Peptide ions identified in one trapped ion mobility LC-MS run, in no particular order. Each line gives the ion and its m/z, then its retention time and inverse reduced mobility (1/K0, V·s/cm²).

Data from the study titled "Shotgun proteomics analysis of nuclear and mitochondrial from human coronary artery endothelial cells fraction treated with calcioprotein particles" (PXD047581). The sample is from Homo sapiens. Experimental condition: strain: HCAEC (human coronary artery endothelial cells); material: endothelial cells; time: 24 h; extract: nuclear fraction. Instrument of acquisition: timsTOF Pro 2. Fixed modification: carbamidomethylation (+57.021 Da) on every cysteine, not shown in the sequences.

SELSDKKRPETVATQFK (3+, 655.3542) RT 10.9 min; 1/K0 = 0.906
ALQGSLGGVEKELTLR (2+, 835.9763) RT 31.9 min; 1/K0 = 1.139
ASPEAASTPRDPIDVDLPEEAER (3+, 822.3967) RT 29.8 min; 1/K0 = 0.946
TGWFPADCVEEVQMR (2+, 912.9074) RT 39.4 min; 1/K0 = 1.102
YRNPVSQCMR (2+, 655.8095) RT 10.3 min; 1/K0 = 0.940
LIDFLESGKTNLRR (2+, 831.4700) RT 24.9 min; 1/K0 = 1.128
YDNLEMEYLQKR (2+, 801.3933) RT 23.3 min; 1/K0 = 1.093
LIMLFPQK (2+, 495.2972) RT 35.3 min; 1/K0 = 0.815
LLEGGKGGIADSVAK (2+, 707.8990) RT 15.5 min; 1/K0 = 1.037
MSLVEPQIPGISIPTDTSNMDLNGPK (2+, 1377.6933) RT 48.3 min; 1/K0 = 1.370
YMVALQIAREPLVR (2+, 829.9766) RT 35.4 min; 1/K0 = 1.125
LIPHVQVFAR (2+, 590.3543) RT 24.8 min; 1/K0 = 0.939
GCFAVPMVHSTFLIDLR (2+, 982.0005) RT 46.2 min; 1/K0 = 1.182
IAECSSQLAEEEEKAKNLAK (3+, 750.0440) RT 20.3 min; 1/K0 = 1.000
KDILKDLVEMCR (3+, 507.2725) RT 29.7 min; 1/K0 = 0.825
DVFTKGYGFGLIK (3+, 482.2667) RT 37.0 min; 1/K0 = 0.770
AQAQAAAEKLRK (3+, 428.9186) RT 7.3 min; 1/K0 = 0.742